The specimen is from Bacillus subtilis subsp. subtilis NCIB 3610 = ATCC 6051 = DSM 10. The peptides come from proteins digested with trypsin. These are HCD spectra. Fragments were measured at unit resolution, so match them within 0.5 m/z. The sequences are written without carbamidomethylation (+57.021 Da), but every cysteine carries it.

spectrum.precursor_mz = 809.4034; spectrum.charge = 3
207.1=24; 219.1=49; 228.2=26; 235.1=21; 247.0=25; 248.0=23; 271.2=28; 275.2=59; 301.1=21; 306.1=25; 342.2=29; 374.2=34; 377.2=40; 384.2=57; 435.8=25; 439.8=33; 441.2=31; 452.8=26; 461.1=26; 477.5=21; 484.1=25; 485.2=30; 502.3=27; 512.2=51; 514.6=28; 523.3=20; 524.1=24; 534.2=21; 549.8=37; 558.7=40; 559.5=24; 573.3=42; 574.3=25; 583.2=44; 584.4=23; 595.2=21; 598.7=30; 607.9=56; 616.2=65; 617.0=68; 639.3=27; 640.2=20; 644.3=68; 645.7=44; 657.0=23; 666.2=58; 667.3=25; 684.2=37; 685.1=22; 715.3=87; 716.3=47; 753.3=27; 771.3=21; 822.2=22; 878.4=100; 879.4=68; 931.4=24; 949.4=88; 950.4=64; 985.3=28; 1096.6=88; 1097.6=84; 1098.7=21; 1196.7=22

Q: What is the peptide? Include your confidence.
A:
* FVHGAATSCNADVFAYAAAQVKK - 0.99

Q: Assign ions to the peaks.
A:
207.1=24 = ?; 219.1=49 = a2; 228.2=26 = ?; 235.1=21 = ?; 247.0=25 = b2; 248.0=23 = ?; 271.2=28 = ?; 275.2=59 = y2; 301.1=21 = ?; 306.1=25 = ?; 342.2=29 = ?; 374.2=34 = y3; 377.2=40 = ?; 384.2=57 = b3; 435.8=25 = ?; 439.8=33 = y8++; 441.2=31 = b4; 452.8=26 = ?; 461.1=26 = ?; 477.5=21 = ?; 484.1=25 = a5 or y4-H2O; 485.2=30 = ?; 502.3=27 = y4; 512.2=51 = b5; 514.6=28 = ?; 523.3=20 = b10++; 524.1=24 = ?; 534.2=21 = ?; 549.8=37 = b11-H2O++; 558.7=40 = b11++; 559.5=24 = ?; 573.3=42 = y5; 574.3=25 = ?; 583.2=44 = b6; 584.4=23 = b6 isotope; 595.2=21 = ?; 598.7=30 = y11++; 607.9=56 = ?; 616.2=65 = b12++; 617.0=68 = ?; 639.3=27 = ?; 640.2=20 = ?; 644.3=68 = y6; 645.7=44 = ?; 657.0=23 = ?; 666.2=58 = b13++; 667.3=25 = ?; 684.2=37 = b7; 685.1=22 = ?; 715.3=87 = y7; 716.3=47 = y7 isotope; 753.3=27 = b8-H2O; 771.3=21 = b8; 822.2=22 = ?; 878.4=100 = y8; 879.4=68 = y8 isotope; 931.4=24 = b9; 949.4=88 = y9; 950.4=64 = y9 isotope; 985.3=28 = ?; 1096.6=88 = y10; 1097.6=84 = ?; 1098.7=21 = ?; 1196.7=22 = ?

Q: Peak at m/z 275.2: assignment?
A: The signal at m/z 275.2 is annotated y2: the last 2 residues (KK), charge 1+.

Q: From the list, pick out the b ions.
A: b2, b3, b4, b5, b6, b7, b8, b9, b10, b11, b12 and b13.

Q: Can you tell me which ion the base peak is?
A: Assignment for m/z 878.4: y8, i.e. the last 8 residues (YAAAQVKK), charge 1+.